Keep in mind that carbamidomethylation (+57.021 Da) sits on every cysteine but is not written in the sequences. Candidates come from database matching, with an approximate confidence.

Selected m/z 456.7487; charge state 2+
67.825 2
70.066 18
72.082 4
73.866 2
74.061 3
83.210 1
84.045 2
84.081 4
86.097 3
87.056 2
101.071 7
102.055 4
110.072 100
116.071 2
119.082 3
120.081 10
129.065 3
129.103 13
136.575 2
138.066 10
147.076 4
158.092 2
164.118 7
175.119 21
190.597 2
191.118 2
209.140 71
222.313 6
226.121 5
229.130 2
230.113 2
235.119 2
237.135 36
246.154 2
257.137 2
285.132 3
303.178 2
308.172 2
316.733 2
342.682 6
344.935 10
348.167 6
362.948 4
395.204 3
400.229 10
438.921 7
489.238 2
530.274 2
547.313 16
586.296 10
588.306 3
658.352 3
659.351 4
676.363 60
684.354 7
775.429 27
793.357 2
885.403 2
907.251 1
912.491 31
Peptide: HVETSLAR - 0.99
Modifications: none; Formula: C38H65N13O13; Monoisotopic mass: 911.4825 Da; Error: +0.4 ppm; Intensity explained: 68%; Backbone bonds with an ion: 5 of 7; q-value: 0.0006; Neutral mass: 911.483 Da; Stretches of unproven order: T4-L6
Identified fragments: 72.08 imm(V), 74.06 imm(T), 84.05 imm(E-H2O), 86.10 imm(L/I), 102.06 imm(E), 110.07 imm(H), 158.09 y_1-NH3, 175.12 y_1, 209.14 a_2, 229.13 y_2-NH3, 237.14 b_2, 246.15 y_2, 348.17 b_3-H2O, 547.31 y_5, 658.35 y_6-H2O, 676.36 y_6, 775.43 y_7, 912.49 prec

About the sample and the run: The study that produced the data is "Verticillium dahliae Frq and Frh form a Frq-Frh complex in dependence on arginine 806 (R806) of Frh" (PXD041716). Origin (species): Verticillium dahliae JR2. Sample details: strain: JR2; material: mycelium; medium: simulated xylem medium; time: 2 days; extract: GFP pull-down eluate. Protein digestion was performed with trypsin. The data come from Q Exactive HF. Fragment m/z values are singly charged equivalents where a charge could be assigned, and as recorded otherwise.